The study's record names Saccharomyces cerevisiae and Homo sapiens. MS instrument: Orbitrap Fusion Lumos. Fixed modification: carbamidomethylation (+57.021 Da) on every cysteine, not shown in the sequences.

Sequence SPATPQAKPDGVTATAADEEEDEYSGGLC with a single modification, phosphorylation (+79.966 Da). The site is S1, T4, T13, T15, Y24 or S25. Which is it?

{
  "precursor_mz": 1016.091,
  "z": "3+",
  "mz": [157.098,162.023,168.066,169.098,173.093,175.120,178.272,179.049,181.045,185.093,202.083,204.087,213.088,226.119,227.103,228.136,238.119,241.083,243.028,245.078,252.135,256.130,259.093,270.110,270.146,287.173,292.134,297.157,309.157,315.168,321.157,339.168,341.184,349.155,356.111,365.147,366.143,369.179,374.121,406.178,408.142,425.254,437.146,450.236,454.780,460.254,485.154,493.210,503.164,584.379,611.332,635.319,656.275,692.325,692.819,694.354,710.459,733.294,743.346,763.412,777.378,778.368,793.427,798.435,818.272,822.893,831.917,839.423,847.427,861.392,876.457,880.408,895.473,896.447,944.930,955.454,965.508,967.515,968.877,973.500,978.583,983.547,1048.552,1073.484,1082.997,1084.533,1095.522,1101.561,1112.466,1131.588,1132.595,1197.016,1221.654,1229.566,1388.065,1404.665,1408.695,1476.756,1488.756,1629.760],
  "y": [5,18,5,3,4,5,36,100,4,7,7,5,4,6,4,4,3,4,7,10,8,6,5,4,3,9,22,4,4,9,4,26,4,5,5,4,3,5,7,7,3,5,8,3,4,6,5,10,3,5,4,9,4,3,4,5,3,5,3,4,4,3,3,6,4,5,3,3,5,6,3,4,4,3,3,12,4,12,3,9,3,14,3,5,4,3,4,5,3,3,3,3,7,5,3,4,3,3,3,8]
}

The modification must be on T4, not on S1, to fit b2 at 185.093 and b3 at 256.130. Take b4 at 437.146, b7 at 733.294 and b8 at 861.392: this evidence fits T4 and not T13. b4 at 437.146, b7 at 733.294 and b8 at 861.392 can be explained by T4 but not by T15. Site = T4; peptide = SPAT(ph)PQAKPDGVTATAADEEEDEYSGGLC.

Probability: 90%
Other candidates: S(ph)PATPQAKPDGVTATAADEEEDEYSGGLC [10%]
Matched peaks (first sequence):
- 179.049: y1 +C
- 292.134: y2 +L
- 349.155: y3 +G
- 406.178: y4 +G
- 493.210: y5 +S
- 656.275: y6 +Y
- 185.093: b2 +SP
- 256.130: b3 +A
- 437.146: b4 +T(ph)
- 733.294: b7 +PQA
- 861.392: b8 +K
- 1073.484: b10 +PD
- 1229.566: b12 +GV
- 822.893: b17^2+
- 880.408: b18^2+ +D
- 944.930: b19^2+ +E
- 238.119: b3-18
- 339.168: b4-98
- 635.319: b7-98
- 763.412: b8-98
- 1131.588: b12-98
- 692.325: b14-18^2+
- 692.819: b14-17^2+
- 743.346: b15-17^2+
- 778.368: b16-18^2+
- 157.098: a2
- 228.136: a3
- 169.098: internal PA
- 173.093: internal TA
- 202.083: internal SGG
- 213.088: internal PD
- 226.119: internal PQ
- 241.083: internal EE-18
- 245.078: internal DE
- 259.093: internal EE
- 270.110: internal PDG
- 297.157: internal PQA
- 315.168: internal ATAA
- 341.184: internal KPD
- 356.111: internal DEE-18
- 365.147: internal YSGG
- 369.179: internal PDGV
- 374.121: internal DEE
- 408.142: internal DEY
- 425.254: internal PQAK
- 503.164: internal DEEE
- 1132.595: b12-98 isotope